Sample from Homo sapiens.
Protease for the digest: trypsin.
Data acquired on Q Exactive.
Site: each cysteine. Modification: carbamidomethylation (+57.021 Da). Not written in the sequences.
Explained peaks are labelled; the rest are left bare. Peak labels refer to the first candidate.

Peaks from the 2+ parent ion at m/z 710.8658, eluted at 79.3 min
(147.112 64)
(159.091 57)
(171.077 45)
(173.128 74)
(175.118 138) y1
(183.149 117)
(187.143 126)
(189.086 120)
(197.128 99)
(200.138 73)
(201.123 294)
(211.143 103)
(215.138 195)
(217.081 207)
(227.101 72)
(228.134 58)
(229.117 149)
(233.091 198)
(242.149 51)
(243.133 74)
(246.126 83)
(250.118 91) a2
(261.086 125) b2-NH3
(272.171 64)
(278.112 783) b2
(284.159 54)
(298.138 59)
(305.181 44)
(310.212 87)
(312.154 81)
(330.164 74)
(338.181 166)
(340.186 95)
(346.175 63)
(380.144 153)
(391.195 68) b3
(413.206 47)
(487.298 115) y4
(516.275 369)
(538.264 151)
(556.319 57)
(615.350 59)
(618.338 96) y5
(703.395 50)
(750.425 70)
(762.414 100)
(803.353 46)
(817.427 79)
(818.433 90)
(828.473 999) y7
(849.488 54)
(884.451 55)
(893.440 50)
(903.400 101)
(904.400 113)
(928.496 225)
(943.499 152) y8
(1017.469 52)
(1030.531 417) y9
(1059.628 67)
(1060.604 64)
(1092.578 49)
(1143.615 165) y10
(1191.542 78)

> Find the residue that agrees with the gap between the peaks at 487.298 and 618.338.
The peaks are 131.040 apart, matching methionine (M) with residue mass 131.040.

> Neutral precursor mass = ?
1419.717 Da, obtained as 2 × (m/z − 1.00728).

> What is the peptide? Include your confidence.
YNISDPLMALQR, 0.99

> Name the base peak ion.
The annotation at m/z 828.473 is y7, which stands for the last 7 residues (PLMALQR), charge 1+.

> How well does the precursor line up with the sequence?
theoretical_mz=710.8663; error=-0.7 ppm.